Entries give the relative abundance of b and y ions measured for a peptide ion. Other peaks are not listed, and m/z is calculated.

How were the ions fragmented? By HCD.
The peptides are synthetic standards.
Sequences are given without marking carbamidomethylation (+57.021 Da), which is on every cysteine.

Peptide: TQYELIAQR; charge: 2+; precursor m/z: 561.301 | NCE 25
> 175.119	4 "y1"
> 230.114	76 "b2"
> 303.178	4 "y2"
> 365.216	1 "y6++"
> 374.215	22 "y3"
> 393.177	10 "b3"
> 446.748	2 "y7++"
> 487.299	19 "y4"
> 510.777	2 "y8++"
> 522.219	6 "b4"
> 600.383	21 "y5"
> 635.304	4 "b5"
> 729.425	27 "y6"
> 748.388	2 "b6"
> 819.425	1 "b7"
> 892.489	100 "y7"
> 947.483	1 "b8"
> 1020.547	1 "y8"

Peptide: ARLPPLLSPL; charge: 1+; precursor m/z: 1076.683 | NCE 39
> 228.146	100 "b2"
> 229.155	26 "y2"
> 316.187	8 "y3"
> 341.230	36 "b3"
> 639.408	9 "y6"
> 648.419	9 "b6"
> 736.460	85 "y7"
> 761.503	8 "b7"
> 848.535	12 "b8"
> 945.588	7 "b9"

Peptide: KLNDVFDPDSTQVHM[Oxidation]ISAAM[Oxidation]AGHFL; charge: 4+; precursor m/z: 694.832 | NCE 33
> 132.102	28 "y1"
> 242.186	7 "b2"
> 279.170	9 "y2"
> 356.229	19 "b3"
> 416.229	23 "y3"
> 471.256	43 "b4"
> 473.251	26 "y4"
> 544.288	32 "y5"
> 570.325	71 "b5"
> 659.308	8 "y12++"
> 691.323	19 "y6"
> 717.393	15 "b6"
> 762.360	8 "y7"
> 832.420	100 "b7"
> 1044.500	8 "b9"

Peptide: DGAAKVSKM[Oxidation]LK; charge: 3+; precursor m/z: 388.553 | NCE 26
> 147.113	8 "y1"
> 173.056	23 "b2"
> 244.093	4 "b3"
> 260.197	3 "y2"
> 268.167	1 "y4++"
> 311.683	4 "y5++"
> 315.130	3 "b4"
> 315.166	1 "b7++"
> 361.217	29 "y6++"
> 407.232	7 "y3"
> 425.265	17 "y7++"
> 443.225	2 "b5"
> 460.784	53 "y8++"
> 496.302	58 "y9++"
> 509.273	3 "b10++"
> 524.813	100 "y10++"
> 535.327	6 "y4"
> 542.293	1 "b6"
> 622.359	15 "y5"
> 721.428	13 "y6"
> 757.420	1 "b8"
> 849.523	1 "y7"

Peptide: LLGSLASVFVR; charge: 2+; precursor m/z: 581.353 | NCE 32
> 175.119	5 "y1"
> 227.175	26 "b2"
> 274.187	2 "y2"
> 284.197	6 "b3"
> 371.229	6 "b4"
> 421.256	6 "y3"
> 439.758	1 "y8++"
> 484.313	1 "b5"
> 520.324	5 "y4"
> 524.811	1 "y10++"
> 555.350	1 "b6"
> 607.356	23 "y5"
> 678.393	40 "y6"
> 791.477	16 "y7"
> 878.509	10 "y8"
> 935.531	100 "y9"
> 1048.615	8 "y10"

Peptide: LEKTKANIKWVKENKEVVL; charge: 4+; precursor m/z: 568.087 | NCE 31
> 132.102	74 "y1"
> 231.170	19 "y2"
> 243.134	40 "b2"
> 472.277	4 "b4"
> 480.629	8 "b12+++"
> 513.819	13 "b9++"
> 529.316	12 "y9++"
> 600.024	17 "y15+++"
> 604.356	11 "b15+++"
> 606.859	11 "b10++"
> 633.707	13 "y16+++"
> 647.370	24 "b16+++"
> 656.393	9 "b11++"
> 671.409	14 "b6"
> 676.405	41 "y17+++"
> 680.393	100 "b17+++"
> 713.416	64 "b18+++"
> 719.419	18 "y18+++"
> 785.452	9 "b7"
> 835.485	9 "y14++"
> 898.536	7 "b8"
> 899.533	12 "y15++"

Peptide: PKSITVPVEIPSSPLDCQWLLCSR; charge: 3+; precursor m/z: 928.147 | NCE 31
> 157.097	5 "b3++"
> 175.119	9 "y1"
> 226.155	13 "b2"
> 262.151	23 "y2"
> 313.187	4 "b3"
> 362.224	5 "b7++"
> 411.758	4 "b8++"
> 422.182	55 "y3"
> 426.271	8 "b4"
> 476.279	18 "b9++"
> 527.319	11 "b5"
> 532.821	3 "b10++"
> 535.266	65 "y4"
> 561.763	2 "y8++"
> 626.387	100 "b6"
> 648.350	50 "y5"
> 668.380	2 "b13++"
> 723.440	5 "b7"
> 724.345	58 "y11++"
> 767.861	15 "y12++"
> 822.508	10 "b8"
> 830.961	2 "b16++"
> 834.429	48 "y6"
> 859.903	54 "y14++"
> 916.445	7 "y15++"
> 951.551	43 "b9"
> 962.488	18 "y7"
> 1064.635	50 "b10"
> 1079.027	3 "y18++"
> 1122.518	32 "y8"
> 1237.545	34 "y9"
> 1248.720	2 "b12"
> 1335.752	11 "b13"
> 1350.629	12 "y10"
> 1447.682	49 "y11"
> 1534.714	8 "y12"
> 1621.746	9 "y13"
> 1718.799	35 "y14"

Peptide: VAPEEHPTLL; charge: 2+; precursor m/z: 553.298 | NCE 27
> 132.102	5 "y1"
> 171.113	12 "b2"
> 245.186	4 "y2"
> 380.685	1 "b7++"
> 443.286	7 "y4"
> 468.245	100 "y8++"
> 487.751	1 "b9++"
> 503.764	5 "y9++"
> 580.345	1 "y5"
> 663.310	1 "b6"
> 709.388	2 "y6"
> 838.430	3 "y7"
> 861.410	1 "b8"
> 935.483	33 "y8"
> 974.494	1 "b9"
> 1006.520	3 "y9"

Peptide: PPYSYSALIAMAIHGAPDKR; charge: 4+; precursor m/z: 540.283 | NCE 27
> 175.119	3 "y1"
> 303.214	20 "y2"
> 322.180	1 "y6++"
> 322.182	1 "y9+++"
> 358.176	2 "b3"
> 365.862	1 "y10+++"
> 389.541	4 "y11+++"
> 390.709	7 "y7++"
> 427.236	8 "y12+++"
> 445.208	2 "b4"
> 447.251	5 "y8++"
> 464.931	3 "y13+++"
> 482.770	11 "y9++"
> 515.294	3 "y4"
> 548.290	32 "y10++"
> 583.809	100 "y11++"
> 586.331	1 "y5"
> 608.271	2 "b5"
> 640.351	60 "y12++"
> 643.352	8 "y6"
> 695.304	5 "b6"
> 696.893	10 "y13++"
> 732.411	3 "y14++"
> 766.341	38 "b7"
> 775.927	1 "y15++"
> 780.411	7 "y7"
> 879.425	36 "b8"
> 893.495	1 "y8"
> 992.503	4 "b19++"
> 992.509	4 "b9"
> 1063.546	1 "b10"

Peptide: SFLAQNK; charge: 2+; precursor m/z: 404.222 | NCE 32
> 147.113	24 "y1"
> 235.108	41 "b2"
> 261.156	39 "y2"
> 389.214	10 "y3"
> 460.251	55 "y4"
> 573.336	100 "y5"

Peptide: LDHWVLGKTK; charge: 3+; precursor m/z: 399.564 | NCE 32
> 147.113	19 "y1"
> 183.592	1 "b3++"
> 188.631	1 "y3++"
> 217.142	6 "y4++"
> 229.118	5 "b2"
> 248.160	72 "y2"
> 273.684	9 "y5++"
> 276.632	5 "b4++"
> 326.166	1 "b5++"
> 366.177	71 "b3"
> 376.255	12 "y3"
> 416.258	6 "y7++"
> 433.277	100 "y4"
> 484.787	14 "y8++"
> 525.790	1 "b9++"
> 542.301	12 "y9++"
> 546.361	52 "y5"
> 552.257	30 "b4"
> 645.429	18 "y6"
> 651.325	21 "b5"
> 764.409	1 "b6"
> 821.430	1 "b7"
> 831.509	18 "y7"

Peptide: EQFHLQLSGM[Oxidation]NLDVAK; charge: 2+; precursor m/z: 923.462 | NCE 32
> 147.113	50 "y1"
> 218.150	100 "y2"
> 258.108	48 "b2"
> 317.218	56 "y3"
> 405.177	21 "b3"
> 432.245	46 "y4"
> 542.236	92 "b4"
> 545.329	19 "y5"
> 651.301	10 "b11++"
> 655.320	77 "b5"
> 659.372	15 "y6"
> 707.843	7 "b12++"
> 721.377	28 "y13++"
> 765.356	47 "b13++"
> 783.378	73 "b6"
> 794.911	9 "y14++"
> 863.429	23 "y8"
> 896.462	50 "b7"
> 950.461	42 "y9"
> 983.495	21 "b8"
> 1040.516	9 "b9"
> 1063.545	36 "y10"
> 1187.551	11 "b10"
> 1191.604	33 "y11"
> 1301.594	8 "b11"
> 1304.688	34 "y12"
> 1441.747	11 "y13"
> 1529.705	14 "b13"

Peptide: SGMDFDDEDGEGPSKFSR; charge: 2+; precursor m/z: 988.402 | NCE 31
> 145.061	4 "b2"
> 175.119	15 "y1"
> 262.151	21 "y2"
> 276.101	13 "b3"
> 391.128	42 "b4"
> 409.219	44 "y3"
> 482.746	7 "y9++"
> 537.314	11 "y4"
> 538.197	12 "b5"
> 540.259	3 "y10++"
> 604.781	7 "y11++"
> 624.346	6 "y5"
> 662.294	23 "y12++"
> 719.808	14 "y13++"
> 721.399	25 "y6"
> 768.250	11 "b7"
> 778.421	83 "y7"
> 793.342	56 "y14++"
> 850.855	33 "y15++"
> 897.293	5 "b8"
> 907.463	15 "y8"
> 916.376	20 "y16++"
> 944.886	8 "y17++"
> 964.485	100 "y9"
> 1012.320	13 "b9"
> 1079.512	45 "y10"
> 1198.384	5 "b11"
> 1208.554	30 "y11"
> 1323.581	38 "y12"
> 1438.608	39 "y13"
> 1585.677	15 "y14"
> 1700.703	10 "y15"
> 1801.686	3 "b17"